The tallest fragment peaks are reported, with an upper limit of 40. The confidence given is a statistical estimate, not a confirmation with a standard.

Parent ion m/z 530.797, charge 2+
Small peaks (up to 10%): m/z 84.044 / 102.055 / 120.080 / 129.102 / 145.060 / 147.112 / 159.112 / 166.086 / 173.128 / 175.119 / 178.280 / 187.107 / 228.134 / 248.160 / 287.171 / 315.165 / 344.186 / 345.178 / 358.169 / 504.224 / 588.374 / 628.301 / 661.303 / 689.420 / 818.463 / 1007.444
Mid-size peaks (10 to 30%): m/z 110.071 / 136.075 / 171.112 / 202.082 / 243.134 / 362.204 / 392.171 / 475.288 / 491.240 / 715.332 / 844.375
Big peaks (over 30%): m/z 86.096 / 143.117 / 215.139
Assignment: LEETLLNTK - firm, 99%
Elemental formula: C46H81N11O17
Intensity explained: 48%
Protein match: Ephrin type-B receptor 4 (EPHB4, P54760)
Taxon: Homo sapiens
Order not fixed by the main ion series: L1-E2
Fragment annotation: y1 at 147.112 | y2 at 248.160 | y3 at 362.204 | y4 at 475.288 | y5 at 588.374 | y6 at 689.420 | y7 at 818.463 | b2 at 243.134 | y1-H2O at 129.102 | y3-NH3 at 345.178 | a2 at 215.139 | a3 at 344.186 | int(LN) at 228.134 | imm E-H2O at 84.044 | imm L/I at 86.096 | imm E at 102.055

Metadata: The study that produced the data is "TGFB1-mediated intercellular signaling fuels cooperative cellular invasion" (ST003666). Species of origin: Homo sapiens. Sample conditions: material: conditioned medium; strain: leader subpopulation. Enzymatic digestion was performed using trypsin. Instrument = Thermo Orbitrap Fusion Lumos Tribrid; fragmentation = HCD.